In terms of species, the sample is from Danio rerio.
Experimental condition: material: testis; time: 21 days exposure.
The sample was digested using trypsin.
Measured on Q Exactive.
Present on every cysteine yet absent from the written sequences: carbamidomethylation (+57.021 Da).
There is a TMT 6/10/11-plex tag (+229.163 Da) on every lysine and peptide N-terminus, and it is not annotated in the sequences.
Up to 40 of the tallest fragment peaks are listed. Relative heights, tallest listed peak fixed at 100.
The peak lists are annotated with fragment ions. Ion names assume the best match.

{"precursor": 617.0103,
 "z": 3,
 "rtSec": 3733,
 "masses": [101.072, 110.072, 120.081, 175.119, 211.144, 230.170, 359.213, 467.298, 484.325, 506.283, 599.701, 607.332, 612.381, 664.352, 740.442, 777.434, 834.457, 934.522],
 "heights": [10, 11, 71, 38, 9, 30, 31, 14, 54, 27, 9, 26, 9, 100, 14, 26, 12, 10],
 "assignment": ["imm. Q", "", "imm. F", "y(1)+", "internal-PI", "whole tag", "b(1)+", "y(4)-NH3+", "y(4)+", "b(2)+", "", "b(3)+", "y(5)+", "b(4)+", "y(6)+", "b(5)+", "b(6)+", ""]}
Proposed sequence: EFTGLGQFQQPIVR
Estimated probability: 99%
Modifications: only the fixed ones
Molecular formula: C82[13C]4H134N21[15N]O23
Calculated monoisotopic mass: 1848.0097 Da
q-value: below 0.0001
Protein match: Cochlin isoform X1 (coch, A0AC58HMA5)
Organism: Danio rerio
Measured neutral mass: 1848.009 Da